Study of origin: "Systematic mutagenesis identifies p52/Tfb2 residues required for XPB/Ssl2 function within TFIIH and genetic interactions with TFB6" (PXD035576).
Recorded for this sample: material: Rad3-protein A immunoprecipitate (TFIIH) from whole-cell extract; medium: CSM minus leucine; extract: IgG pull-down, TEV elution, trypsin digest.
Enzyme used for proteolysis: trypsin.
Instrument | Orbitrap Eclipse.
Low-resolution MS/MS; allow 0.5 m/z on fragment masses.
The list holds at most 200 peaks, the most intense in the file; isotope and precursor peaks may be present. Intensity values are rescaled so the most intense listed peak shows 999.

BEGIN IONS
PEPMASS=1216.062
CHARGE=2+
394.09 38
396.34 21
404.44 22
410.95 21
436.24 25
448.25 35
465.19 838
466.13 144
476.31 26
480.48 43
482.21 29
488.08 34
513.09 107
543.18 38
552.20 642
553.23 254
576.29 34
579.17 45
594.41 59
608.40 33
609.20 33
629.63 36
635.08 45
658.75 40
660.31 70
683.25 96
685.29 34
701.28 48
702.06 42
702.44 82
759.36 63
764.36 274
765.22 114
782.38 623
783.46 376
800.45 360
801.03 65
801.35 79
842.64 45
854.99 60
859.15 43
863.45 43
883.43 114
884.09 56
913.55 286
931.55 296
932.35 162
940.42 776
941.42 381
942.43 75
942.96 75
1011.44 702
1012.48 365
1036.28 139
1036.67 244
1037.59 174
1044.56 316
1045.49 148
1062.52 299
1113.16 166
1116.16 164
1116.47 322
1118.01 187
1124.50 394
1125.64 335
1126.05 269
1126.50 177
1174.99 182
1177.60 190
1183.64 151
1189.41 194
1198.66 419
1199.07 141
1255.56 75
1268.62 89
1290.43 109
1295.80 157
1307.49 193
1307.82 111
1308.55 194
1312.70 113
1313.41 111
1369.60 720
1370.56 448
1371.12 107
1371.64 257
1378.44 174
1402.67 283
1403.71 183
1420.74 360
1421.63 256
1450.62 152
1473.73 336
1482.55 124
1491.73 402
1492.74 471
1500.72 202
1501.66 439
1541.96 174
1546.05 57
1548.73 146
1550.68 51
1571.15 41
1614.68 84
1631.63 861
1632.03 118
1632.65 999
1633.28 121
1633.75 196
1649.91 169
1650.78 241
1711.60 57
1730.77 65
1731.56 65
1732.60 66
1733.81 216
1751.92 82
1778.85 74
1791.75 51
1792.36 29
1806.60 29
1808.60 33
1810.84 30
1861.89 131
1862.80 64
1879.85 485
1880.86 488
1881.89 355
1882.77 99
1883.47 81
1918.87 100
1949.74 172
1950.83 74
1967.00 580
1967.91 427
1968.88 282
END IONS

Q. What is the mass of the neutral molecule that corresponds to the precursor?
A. Subtract 1.00728 from the m/z and multiply the result by 2: 2430.109 Da.

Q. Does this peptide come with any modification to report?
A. No, none.

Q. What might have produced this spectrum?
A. ALALGSSTVMMGGMLAGTTESPGEY
Estimated confidence: confident, 99%

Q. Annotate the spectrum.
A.
- 465.19: y4
- 466.13: y4 iso1
- 552.20: y5
- 553.23: y5 iso1
- 701.28: b8
- 764.36: y7-H2O
- 765.22: y7-H2O iso1
- 782.38: y7
- 783.46: y7 iso1
- 800.45: b9
- 883.43: y8
- 913.55: b10-H2O
- 931.55: b10
- 932.35: b10 iso1
- 940.42: y9
- 941.42: y9 iso1
- 1011.44: y10
- 1012.48: y10 iso1
- 1044.56: b11-H2O
- 1045.49: b11-H2O iso1
- 1062.52: b11
- 1124.50: y11
- 1125.64: y11 iso1
- 1255.56: y12
- 1307.49: b14
- 1312.70: y13
- 1369.60: y14
- 1370.56: y14 iso1
- 1402.67: b15-H2O
- 1403.71: b15-H2O iso1
- 1420.74: b15
- 1421.63: b15 iso1
- 1473.73: b16-H2O
- 1491.73: b16
- 1500.72: y15
- 1548.73: b17
- 1631.63: y16
- 1649.91: b18
- 1730.77: y17
- 1861.89: b20-H2O
- 1862.80: b20-H2O iso1
- 1879.85: b20
- 1880.86: b20 iso1
- 1918.87: y19
- 1967.00: b21
- 1967.91: b21 iso1

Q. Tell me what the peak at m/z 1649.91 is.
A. The peak at m/z 1649.91 belongs to b18, i.e. the first 18 residues (ALALGSSTVMMGGMLAGT), charge 1+.